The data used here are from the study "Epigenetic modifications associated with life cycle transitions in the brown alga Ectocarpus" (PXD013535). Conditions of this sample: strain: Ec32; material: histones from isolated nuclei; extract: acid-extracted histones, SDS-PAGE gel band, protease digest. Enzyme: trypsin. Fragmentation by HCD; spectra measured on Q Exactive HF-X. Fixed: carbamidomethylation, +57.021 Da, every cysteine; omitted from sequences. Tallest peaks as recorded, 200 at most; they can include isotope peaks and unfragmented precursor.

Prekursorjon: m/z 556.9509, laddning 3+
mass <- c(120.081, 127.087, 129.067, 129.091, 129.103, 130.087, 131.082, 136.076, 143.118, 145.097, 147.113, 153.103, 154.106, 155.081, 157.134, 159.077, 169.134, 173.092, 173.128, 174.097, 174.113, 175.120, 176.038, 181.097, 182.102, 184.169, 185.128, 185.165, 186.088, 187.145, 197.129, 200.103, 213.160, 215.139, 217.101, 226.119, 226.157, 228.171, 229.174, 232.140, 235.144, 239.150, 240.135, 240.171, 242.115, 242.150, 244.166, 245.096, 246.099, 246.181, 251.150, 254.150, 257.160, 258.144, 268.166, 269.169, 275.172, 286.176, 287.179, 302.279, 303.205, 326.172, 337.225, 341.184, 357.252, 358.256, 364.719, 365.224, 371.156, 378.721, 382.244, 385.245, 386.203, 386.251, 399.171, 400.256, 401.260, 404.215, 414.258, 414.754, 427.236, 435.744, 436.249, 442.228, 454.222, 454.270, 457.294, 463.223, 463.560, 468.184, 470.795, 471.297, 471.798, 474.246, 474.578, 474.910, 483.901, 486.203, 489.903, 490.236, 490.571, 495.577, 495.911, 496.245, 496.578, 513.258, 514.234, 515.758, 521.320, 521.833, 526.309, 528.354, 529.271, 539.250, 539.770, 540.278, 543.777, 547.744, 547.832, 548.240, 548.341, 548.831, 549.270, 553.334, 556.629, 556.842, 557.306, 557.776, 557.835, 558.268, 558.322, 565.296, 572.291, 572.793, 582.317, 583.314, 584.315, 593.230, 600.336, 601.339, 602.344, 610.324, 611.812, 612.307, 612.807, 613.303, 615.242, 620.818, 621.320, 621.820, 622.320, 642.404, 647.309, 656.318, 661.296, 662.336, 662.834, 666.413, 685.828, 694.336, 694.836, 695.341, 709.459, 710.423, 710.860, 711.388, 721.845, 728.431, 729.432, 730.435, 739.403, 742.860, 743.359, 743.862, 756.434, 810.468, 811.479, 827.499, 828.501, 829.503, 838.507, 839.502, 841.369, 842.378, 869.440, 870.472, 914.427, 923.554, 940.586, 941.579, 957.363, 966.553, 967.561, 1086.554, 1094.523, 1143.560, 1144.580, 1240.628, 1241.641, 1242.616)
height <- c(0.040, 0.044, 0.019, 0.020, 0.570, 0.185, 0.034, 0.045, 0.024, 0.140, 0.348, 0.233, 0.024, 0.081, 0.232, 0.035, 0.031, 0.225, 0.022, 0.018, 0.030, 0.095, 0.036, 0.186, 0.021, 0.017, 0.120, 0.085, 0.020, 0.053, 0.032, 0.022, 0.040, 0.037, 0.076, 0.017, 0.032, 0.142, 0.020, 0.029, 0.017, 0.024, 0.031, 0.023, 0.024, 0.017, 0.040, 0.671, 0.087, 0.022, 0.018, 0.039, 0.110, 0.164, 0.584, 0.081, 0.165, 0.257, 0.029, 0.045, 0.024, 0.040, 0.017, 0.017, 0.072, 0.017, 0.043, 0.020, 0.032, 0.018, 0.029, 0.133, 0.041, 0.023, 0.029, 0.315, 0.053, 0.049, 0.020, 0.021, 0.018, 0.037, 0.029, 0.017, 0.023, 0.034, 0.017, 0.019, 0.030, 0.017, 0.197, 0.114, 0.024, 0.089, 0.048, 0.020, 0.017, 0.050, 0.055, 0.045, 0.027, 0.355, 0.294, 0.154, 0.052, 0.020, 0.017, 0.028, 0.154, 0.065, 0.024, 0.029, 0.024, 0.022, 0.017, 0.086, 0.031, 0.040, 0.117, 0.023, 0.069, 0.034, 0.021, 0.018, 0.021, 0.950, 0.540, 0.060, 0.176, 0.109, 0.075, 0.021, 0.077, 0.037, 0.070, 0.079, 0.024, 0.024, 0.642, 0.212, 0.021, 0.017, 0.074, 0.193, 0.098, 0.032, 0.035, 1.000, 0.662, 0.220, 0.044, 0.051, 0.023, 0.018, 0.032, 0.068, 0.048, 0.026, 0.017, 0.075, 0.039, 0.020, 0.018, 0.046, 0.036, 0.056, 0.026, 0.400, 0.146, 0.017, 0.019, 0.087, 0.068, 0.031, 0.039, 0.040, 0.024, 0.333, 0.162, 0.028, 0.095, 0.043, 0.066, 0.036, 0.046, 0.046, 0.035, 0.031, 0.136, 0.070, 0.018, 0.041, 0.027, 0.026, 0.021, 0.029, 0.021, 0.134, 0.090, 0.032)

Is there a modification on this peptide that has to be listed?
Yes. Modification(s): oxidation on M4.

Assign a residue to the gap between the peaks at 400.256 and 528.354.
gap=128.098; residue=lysine (K); residue mass=128.095

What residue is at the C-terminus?
Lysine, i.e. K.

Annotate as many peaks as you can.
147.113: y1
246.181: y2
303.205: y3
400.256: y4
528.354: y5
756.434: y7
378.721: y7++
870.472: y8
435.744: y8++
1086.554: y10
543.777: y10++
572.291: y11++
1240.628: y12
620.818: y12++
694.336: y13++
463.223: y13+++
742.860: y14++
495.577: y14+++
185.128: b2
129.103: y1-H2O
130.087: y1-NH3
228.171: y2-H2O
286.176: y3-NH3
382.244: y4-H2O
739.403: y7-NH3
611.812: y12-H2O++
612.307: y12-NH3++
662.336: y13-CH4SO++
685.828: y13-NH3++
710.860: y14-CH4SO++
157.134: a2
242.115: internal PGS
254.150: internal PGV
371.156: internal PGSE
399.171: internal PM[+15.9949]PG
486.203: internal PM[+15.9949]PGS
615.242: internal PM[+15.9949]PGSE
229.174: y2-H2O isotope
287.179: y3-NH3 isotope
401.260: y4 isotope
436.249: y8++ isotope
463.560: y13+++ isotope
495.911: y14+++ isotope
496.245: y14+++ 2nd isotope
496.578: y14+++ 3rd isotope
572.793: y11++ isotope
612.807: y12-NH3++ isotope
613.303: y12-NH3++ 2nd isotope
621.320: y12++ isotope
621.820: y12++ 2nd isotope
622.320: y12++ 3rd isotope
662.834: y13-CH4SO++ isotope
694.836: y13++ isotope
695.341: y13++ 2nd isotope
743.359: y14++ isotope
743.862: y14++ 2nd isotope
1241.641: y12 isotope

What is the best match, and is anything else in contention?
LAPM[+15.9949]PGSENNNKPGVK, 99%